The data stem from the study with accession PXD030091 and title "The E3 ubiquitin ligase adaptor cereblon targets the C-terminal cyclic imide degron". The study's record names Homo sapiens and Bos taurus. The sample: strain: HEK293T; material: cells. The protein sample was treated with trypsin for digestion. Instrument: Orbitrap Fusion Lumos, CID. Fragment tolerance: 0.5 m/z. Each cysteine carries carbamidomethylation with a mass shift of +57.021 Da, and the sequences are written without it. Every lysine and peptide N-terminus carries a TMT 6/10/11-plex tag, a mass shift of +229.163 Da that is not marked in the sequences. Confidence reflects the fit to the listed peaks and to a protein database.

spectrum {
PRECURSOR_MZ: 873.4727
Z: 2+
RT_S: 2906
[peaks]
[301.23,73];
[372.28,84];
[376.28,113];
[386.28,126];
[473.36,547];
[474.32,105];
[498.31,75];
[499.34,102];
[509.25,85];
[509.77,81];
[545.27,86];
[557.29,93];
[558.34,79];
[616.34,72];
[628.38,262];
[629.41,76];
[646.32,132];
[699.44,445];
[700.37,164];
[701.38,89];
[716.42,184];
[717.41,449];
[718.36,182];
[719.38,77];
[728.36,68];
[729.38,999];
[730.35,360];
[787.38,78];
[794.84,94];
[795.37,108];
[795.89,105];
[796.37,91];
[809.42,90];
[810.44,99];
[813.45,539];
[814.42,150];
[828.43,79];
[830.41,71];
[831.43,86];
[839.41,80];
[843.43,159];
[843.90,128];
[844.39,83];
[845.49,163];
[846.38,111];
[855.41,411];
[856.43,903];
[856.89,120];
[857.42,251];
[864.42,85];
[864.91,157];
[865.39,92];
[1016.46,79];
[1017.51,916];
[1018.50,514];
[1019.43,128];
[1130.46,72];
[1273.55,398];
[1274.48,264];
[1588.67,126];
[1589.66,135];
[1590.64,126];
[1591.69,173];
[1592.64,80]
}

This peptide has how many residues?
The peptide has 12 residues.

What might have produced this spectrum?
AAGQGDMRQEPK (confidence 99%)

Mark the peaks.
- b1, 301.23
- b2, 372.28
- y1, 376.28
- y2, 473.36
- y2 iso1, 474.32
- y6(2+), 509.77
- b4, 557.29
- b6, 729.38
- b7-17, 843.43
- precursor-18(2+), 864.42
- b8, 1016.46
- y6, 1017.51
- y6 iso1, 1018.50
- b10, 1273.55
- b10 iso1, 1274.48

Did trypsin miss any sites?
Missed sites: 1, after R8.

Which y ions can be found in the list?
y1, y2 and y6.

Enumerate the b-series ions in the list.
b1, b2, b4, b6, b8 and b10.